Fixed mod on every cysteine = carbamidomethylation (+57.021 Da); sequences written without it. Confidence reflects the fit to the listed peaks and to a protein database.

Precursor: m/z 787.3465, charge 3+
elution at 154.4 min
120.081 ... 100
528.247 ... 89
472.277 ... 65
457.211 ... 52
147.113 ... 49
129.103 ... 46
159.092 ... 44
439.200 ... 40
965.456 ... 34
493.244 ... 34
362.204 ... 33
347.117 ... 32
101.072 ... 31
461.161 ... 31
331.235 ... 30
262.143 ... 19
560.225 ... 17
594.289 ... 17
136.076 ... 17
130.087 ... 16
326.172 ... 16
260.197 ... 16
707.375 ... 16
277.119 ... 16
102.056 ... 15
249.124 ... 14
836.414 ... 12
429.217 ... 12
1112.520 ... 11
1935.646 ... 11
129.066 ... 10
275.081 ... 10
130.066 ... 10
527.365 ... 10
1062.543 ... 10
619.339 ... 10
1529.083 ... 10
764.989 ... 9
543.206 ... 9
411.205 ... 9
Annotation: y1 +K = 147.113, y3 +SQ = 362.204, y4 +M = 493.244, y5 +T = 594.289, y6 +L = 707.375, y7 +E = 836.414, y8 +E = 965.456, y9 +F = 1112.520, b2 +WC = 347.117, b3 +N = 461.161, b4 +V = 560.225, y1-H2O = 129.103, y1-NH3 = 130.087, b4-NH3 = 543.206, int. EF-CO = 249.124, int. CN = 275.081, int. EF = 277.119, imm. Q = 101.072, imm. E = 102.056, imm. F = 120.081, imm. W = 159.092
Sequences that fit:
#1 WCNVQSTQDEFEELTMSQK 0.99
Modified residues: only the fixed ones; Elemental formula: C99H150N26O37S2; Calculated mass: 2359.0097 Da; Matched intensity: 57%; Backbone bonds with an ion: 11 of 18; Taxon: Homo sapiens

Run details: Biological source: Homo sapiens. Sample details: strain: HUVEC (primary human umbilical vein endothelial cells); material: endothelial cells; treatment: interleukin 1-beta; extract: cytoplasmic fraction; method: Q Exactive, data-dependent acquisition, label-free. Proteolytic enzyme: trypsin. Peptides were fragmented with HCD.